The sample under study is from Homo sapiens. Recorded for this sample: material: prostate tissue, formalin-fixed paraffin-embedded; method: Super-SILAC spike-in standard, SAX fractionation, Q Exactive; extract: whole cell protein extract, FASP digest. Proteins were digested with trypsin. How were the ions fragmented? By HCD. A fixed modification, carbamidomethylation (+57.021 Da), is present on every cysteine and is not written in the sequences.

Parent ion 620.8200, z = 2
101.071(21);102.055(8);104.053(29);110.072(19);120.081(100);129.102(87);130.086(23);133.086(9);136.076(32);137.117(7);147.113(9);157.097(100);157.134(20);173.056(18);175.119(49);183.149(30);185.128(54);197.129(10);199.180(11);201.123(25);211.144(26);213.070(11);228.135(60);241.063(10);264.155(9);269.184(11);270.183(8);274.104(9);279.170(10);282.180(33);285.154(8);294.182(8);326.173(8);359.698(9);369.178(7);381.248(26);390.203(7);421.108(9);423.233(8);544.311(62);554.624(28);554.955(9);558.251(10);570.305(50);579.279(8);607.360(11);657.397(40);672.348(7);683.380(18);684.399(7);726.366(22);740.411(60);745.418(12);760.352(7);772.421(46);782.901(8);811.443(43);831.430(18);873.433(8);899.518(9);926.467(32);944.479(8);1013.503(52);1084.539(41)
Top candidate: [Carbamyl]-LASDAGIFFTR
Match probability: 99%
Chemical formula: C56H85N15O17 | Calculated monoisotopic mass: 1239.6248 Da | Precursor error: +0.5 ppm | Matched intensity: 46% | Bond coverage: 9 of 10 | Taxon: Homo sapiens | Order not fixed by the main ion series: F9-T10
Annotated peaks: 175.119 -> y1 +R, 423.233 -> y3 +FT, 570.305 -> y4 +F, 683.380 -> y5 +I, 740.411 -> y6 +G, 811.443 -> y7 +A, 926.467 -> y8 +D, 1013.503 -> y9 +S, 1084.539 -> y10 +A, 157.097 -> b1 +[Carbamyl]-L, 228.135 -> b2 +A, 558.251 -> b6, 129.102 -> a1, 274.104 -> internal-ASD, 120.081 -> imm. F